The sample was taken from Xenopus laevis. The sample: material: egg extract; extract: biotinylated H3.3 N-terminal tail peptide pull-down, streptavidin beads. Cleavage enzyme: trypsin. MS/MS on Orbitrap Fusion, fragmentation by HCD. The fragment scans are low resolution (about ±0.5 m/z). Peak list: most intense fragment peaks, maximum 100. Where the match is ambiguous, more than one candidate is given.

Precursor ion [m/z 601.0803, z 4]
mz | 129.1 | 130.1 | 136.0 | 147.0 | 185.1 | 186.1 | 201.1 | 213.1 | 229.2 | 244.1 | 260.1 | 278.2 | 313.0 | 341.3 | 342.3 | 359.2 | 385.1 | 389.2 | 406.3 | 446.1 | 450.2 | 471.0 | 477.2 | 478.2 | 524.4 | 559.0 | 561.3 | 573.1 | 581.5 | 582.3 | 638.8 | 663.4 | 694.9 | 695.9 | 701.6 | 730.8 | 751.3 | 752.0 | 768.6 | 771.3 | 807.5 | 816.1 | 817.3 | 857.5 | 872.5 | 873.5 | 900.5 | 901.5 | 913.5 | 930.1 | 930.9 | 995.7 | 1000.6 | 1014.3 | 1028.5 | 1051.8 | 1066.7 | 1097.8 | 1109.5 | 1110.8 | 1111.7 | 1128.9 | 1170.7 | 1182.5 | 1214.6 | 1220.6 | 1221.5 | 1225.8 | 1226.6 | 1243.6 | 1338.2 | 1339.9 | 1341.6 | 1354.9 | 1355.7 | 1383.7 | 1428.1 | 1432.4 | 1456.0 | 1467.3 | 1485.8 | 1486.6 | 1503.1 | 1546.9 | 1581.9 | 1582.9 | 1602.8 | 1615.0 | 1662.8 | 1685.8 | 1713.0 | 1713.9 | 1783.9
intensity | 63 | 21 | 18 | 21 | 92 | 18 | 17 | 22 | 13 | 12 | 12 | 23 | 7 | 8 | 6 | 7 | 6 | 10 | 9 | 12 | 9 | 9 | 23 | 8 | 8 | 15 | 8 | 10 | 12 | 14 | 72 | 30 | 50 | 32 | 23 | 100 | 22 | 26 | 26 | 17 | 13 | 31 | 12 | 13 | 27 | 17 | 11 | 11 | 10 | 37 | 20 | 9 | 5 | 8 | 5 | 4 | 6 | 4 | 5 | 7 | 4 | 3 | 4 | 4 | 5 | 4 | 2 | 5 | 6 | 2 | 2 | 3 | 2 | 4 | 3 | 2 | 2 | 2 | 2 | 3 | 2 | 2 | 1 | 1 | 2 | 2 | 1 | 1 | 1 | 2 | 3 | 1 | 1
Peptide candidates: {"VISDKDLELLLDRSDLVAQMK": 0.99}
Mods: none | Monoisotopic mass: 2400.2934 Da | Explained intensity: 60% | Backbone bonds with an ion: 17 of 20 | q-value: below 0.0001 | Residues whose order the peaks leave open: V1-I2, L11-D12, S14-D15
Marked peaks: 147.0 y1, 278.2 y2, 406.3 y3, 477.2 y4, 446.1 y8^2+, 524.4 y9^2+, 638.8 y11^2+, 694.9 y12^2+, 751.3 y13^2+, 816.1 y14^2+, 872.5 y15^2+, 930.1 y16^2+, 663.4 y17^3+, 1051.8 y18^2+, 701.6 y18^3+, 730.8 y19^3+, 213.1 b2, 771.3 b7, 900.5 b8, 1713.0 b15, 913.5 b16^2+, 129.1 y1-H2O, 260.1 y2-H2O, 389.2 y3-NH3, 1109.5 b10-NH3, 185.1 a2, 478.2 y4 iso1, 1713.9 b15 iso1